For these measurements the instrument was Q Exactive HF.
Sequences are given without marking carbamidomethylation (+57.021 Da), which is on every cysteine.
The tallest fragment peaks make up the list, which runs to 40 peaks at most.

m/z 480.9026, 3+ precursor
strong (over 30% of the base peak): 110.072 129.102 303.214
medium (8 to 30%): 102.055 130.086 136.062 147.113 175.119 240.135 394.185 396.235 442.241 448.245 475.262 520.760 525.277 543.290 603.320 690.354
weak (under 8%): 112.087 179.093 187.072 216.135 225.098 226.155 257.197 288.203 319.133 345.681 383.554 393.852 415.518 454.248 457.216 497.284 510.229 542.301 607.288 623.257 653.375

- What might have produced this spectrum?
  {"RGS[Phospho]LEKSQGDKR": 0.99}

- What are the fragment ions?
  102.055 imm E, 112.087 imm R-NH3, 175.119 y1, 303.214 y2, 345.681 y6^2+, 396.235 b4-H3PO4, 448.245 precursor-H3PO4^3+, 475.262 y4, 520.760 b10-H3PO4^2+, 525.277 b5-H3PO4, 603.320 y5, 623.257 b5, 653.375 b6-H3PO4, 690.354 y6

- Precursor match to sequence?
  Using the theoretical m/z of 480.9033, one obtains an error of -1.5 ppm.

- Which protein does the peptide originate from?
  RNA-binding protein 15 (RBM15, Q96T37), residues 706 to 717.

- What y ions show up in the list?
  y1, y2, y4, y5 and y6.